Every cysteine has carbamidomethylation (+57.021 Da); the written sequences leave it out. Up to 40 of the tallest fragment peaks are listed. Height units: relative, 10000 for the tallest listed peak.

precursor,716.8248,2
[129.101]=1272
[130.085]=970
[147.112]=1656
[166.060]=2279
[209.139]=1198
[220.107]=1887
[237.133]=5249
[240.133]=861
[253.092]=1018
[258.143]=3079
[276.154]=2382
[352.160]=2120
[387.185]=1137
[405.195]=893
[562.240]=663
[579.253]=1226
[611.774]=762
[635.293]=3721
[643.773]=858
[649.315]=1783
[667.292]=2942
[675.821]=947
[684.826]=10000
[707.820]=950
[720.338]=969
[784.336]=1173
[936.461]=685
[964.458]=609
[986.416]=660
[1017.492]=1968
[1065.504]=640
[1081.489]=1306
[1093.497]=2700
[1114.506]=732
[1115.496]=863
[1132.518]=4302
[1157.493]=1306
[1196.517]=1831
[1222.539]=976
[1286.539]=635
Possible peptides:
- VHDM[Oxidation]REPFEEK | 99%
Modified residues: oxidation on M4
Calculated mass: 1431.6453 Da
Precursor error: -7.1 ppm
Intensity explained: 85%
Source protein: Methyltransferase type 11 (Fjoh_2494, A5FGZ9)
Protein positions: 106-116
Neutral mass: 1431.635 Da
Stretches of unproven order: M4-E6, P7-F8
Fragment assignments:
ion	m/z
y1-H2O+	129.101
y1-NH3+	130.085
y1+	147.112
a2+	209.139
b2+	237.133
internal-HD	253.092
y2-H2O+	258.143
y2+	276.154
b3+	352.160
y3-H2O+	387.185
y3+	405.195
b9++	579.253
y10-CH4SO++	635.293
b10++	643.773
y5+	649.315
y10++	667.292
parent-CH4SO++	684.826
parent-H2O++	707.820
b6-CH4SO+	720.338
b6+	784.336
b8-CH4SO+	964.458
y8-CH4SO+	1017.492
y8+	1081.489
b9-CH4SO+	1093.497
y9-CH4SO+	1132.518
b9+	1157.493
y9+	1196.517
b10-CH4SO+	1222.539
b10+	1286.539

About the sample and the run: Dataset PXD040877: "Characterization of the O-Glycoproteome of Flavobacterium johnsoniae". Species of origin: Flavobacterium johnsoniae UW101. Digestion: trypsin. Spectrometer: Orbitrap Fusion Lumos.